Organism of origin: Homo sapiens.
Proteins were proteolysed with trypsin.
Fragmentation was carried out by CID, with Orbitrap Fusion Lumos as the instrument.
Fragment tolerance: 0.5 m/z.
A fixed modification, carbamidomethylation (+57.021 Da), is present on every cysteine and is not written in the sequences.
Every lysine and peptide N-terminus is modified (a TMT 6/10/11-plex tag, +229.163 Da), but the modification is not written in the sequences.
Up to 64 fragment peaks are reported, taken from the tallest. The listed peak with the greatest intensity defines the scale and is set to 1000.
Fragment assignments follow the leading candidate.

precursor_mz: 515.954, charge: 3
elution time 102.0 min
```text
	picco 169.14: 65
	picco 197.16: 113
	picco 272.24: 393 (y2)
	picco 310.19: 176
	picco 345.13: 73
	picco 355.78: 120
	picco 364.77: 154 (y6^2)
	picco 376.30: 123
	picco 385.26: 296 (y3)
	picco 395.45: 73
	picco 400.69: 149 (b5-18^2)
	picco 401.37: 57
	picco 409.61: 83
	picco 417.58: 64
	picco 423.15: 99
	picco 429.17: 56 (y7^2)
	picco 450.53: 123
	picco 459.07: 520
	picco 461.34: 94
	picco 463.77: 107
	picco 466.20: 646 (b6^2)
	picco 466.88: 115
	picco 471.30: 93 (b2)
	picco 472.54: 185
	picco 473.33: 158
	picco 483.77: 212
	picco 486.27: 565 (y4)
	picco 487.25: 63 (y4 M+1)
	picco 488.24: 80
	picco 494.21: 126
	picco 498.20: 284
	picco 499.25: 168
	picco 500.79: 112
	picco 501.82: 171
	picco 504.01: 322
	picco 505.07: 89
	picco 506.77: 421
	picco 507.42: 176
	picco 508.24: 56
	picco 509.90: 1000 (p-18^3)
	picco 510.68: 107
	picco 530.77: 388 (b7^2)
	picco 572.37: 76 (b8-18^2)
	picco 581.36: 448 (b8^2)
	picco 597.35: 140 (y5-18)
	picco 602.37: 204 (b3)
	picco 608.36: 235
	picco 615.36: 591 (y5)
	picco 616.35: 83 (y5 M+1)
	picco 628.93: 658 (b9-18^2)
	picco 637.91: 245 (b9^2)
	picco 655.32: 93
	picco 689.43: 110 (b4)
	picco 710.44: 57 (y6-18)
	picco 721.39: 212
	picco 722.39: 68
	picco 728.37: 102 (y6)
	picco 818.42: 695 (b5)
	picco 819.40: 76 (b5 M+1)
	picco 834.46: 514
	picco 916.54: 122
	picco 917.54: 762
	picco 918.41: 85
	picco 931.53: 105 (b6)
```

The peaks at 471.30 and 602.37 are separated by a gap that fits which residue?
The residue matching the gap of 131.07 is methionine (M), residue mass 131.04.

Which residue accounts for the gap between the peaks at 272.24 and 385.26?
The peaks are 113.02 apart, matching leucine or isoleucine (L/I) with residue mass 113.08.

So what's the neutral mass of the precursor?
Subtract 1.00728 from the m/z and multiply the result by 3: 1544.840 Da.

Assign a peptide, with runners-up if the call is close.
  QLMSELETLPR - 99%

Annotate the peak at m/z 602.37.
Peak at m/z 602.37, assigned b3: the first 3 residues (QLM), charge 1+.

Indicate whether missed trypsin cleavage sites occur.
Count: 0.

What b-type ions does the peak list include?
b2, b3, b4, b5, b6, b7, b8 and b9.

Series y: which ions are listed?
y2, y3, y4, y5, y6 and y7.